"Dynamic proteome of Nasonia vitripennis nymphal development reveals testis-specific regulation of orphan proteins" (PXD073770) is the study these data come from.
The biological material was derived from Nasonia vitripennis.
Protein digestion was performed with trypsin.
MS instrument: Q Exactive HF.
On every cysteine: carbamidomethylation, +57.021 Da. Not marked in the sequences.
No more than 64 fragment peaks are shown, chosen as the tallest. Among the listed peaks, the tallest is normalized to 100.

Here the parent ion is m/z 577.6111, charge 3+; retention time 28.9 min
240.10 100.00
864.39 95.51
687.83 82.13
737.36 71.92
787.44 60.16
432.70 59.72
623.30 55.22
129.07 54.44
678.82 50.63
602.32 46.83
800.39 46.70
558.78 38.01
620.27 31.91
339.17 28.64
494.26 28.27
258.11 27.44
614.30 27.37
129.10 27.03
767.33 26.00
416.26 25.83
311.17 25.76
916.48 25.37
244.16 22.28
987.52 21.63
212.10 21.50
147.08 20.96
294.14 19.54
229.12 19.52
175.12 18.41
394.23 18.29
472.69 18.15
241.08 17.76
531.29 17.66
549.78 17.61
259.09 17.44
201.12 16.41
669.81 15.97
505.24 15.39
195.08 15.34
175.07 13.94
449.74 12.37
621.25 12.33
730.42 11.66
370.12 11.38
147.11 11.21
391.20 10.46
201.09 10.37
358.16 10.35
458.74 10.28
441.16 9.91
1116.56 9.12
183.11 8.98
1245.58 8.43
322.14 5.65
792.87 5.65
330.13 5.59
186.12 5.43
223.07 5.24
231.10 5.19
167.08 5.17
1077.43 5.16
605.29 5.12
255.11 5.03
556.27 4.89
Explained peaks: y1 +R at 175.12, y3 +LQ at 416.26, y4 +D at 531.29, y5 +A at 602.32, y6 +K at 730.42, y7 +G at 787.44, y7++ at 394.23, y8 +E at 916.48, y8++ at 458.74, y9 +A at 987.52, y9++ at 494.26, y10 +E at 1116.56, y10++ at 558.78, y11++ +E at 623.30, y12++ +E at 687.83, y13++ +V at 737.36, b2 +EQ at 258.11, y8-H2O++ at 449.74, y10-H2O++ at 549.78, y11-H2O++ at 614.30, y12-H2O++ at 678.82, y14-NH3++ at 792.87, b2-H2O at 240.10, b2-NH3 at 241.08, b3-H2O at 339.17, int. GK at 186.12, int. EA at 201.09, int. VE-CO at 201.12, int. VE at 229.12, int. EEA at 330.13, int. VEE at 358.16
Top candidate: EQVEEEAEGKADLQR
Assignment confidence: confident, 99%
Other candidates: none found
Monoisotopic mass: 1729.8119 Da; Explained intensity: 58%; Precursor neutral mass: 1729.811 Da; Residues the ladder does not order: E1-Q2, L13-Q14
Likely co-fragmented peptide: SSNPFDNM(+15.99)PK (2+, m/z 576.75): y1 at 147.11, b2 at 175.07, y2 at 244.16, y4 at 505.24, y5 at 620.27, y6 at 767.33, y7 at 864.39